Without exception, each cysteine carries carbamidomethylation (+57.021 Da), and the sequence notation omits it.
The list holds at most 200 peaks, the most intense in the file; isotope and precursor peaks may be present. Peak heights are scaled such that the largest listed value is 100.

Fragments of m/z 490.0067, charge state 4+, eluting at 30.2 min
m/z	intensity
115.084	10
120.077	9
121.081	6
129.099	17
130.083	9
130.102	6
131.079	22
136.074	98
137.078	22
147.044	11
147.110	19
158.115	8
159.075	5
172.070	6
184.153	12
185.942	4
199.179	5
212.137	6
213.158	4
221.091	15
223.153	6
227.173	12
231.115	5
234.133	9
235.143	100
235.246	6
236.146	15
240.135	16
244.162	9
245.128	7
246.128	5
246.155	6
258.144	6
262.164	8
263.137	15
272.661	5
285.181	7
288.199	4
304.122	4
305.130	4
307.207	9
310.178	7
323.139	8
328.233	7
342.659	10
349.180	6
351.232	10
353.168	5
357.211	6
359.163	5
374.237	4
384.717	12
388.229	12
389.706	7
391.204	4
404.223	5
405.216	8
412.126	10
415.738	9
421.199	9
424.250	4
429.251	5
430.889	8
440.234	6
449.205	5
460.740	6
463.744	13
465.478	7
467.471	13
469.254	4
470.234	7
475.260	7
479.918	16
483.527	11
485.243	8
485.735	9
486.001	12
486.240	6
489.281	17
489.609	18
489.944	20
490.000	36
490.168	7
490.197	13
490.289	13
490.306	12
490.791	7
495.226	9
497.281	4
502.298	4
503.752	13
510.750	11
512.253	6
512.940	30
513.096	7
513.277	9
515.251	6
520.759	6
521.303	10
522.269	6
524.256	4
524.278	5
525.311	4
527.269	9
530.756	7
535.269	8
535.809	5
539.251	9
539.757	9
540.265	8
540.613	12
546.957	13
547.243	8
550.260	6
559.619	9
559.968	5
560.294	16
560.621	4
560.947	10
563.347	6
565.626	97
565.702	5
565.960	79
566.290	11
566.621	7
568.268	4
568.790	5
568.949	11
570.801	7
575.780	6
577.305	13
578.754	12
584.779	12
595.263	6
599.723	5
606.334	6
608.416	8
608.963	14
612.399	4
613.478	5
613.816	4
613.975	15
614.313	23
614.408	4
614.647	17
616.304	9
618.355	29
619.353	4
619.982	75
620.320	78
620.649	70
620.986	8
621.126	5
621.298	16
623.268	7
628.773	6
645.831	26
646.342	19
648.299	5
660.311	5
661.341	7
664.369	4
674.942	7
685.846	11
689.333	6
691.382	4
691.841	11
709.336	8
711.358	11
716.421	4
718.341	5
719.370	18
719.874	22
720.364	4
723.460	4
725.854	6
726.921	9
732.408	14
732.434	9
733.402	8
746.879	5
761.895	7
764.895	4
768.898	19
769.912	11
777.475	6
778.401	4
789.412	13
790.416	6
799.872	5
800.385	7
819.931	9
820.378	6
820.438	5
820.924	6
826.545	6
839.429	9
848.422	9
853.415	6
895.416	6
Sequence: VYGTVFHINHGNPFNLK
Match confidence: firm, 99%
Mods: none
Elemental formula: C92H133N25O23
Monoisotopic mass: 1956.0006 Da
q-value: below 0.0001
Taxon: Homo sapiens
Observed mass: 1955.998 Da
Stretches of unproven order: G3-T4, N15-L16
What each peak is:
120.077  Imm-F
131.079  GT-CO internal
136.074  Imm-Y
137.078  Imm-Y iso1
147.110  y1
159.075  GT internal
172.070  GN internal
221.091  YG internal
235.143  a2
236.146  a2 iso1
240.135  GTV-H2O internal
245.128  b2-H2O
258.144  GTV internal
263.137  b2
357.211  y3-NH3
374.237  y3
421.199  b4
430.889  y11^3
463.744  y8^2
479.918  y12^3
490.000  precursor^4
497.281  VFHI internal
512.253  y9-NH3^2
512.940  y13^3
513.277  y13^3 iso1
520.759  y9^2
521.303  y4
565.626  y15^3
565.960  y15^3 iso1
566.290  y15^3 iso2
566.621  y15^3 iso3
568.790  y10-NH3^2
575.780  b10-H2O^2
577.305  y10^2
618.355  y5
619.353  y5 iso1
619.982  y16^3
620.320  y16^3 iso1
620.649  y16^3 iso2
620.986  y16^3 iso3
645.831  y11^2
719.370  y12^2
719.874  y12^2 iso1
732.408  y6
768.898  y13^2
789.412  y7
790.416  y7 iso1
839.429  y15-NH3^2

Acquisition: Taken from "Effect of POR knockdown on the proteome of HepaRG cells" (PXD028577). Sample origin: Homo sapiens. Recorded for this sample: strain: HepaRG; material: differentiated HepaRG cells; genotype: vector control. Digestion of the proteins employed trypsin. Acquisition was done on 6550 iFunnel Q-TOF LC/MS.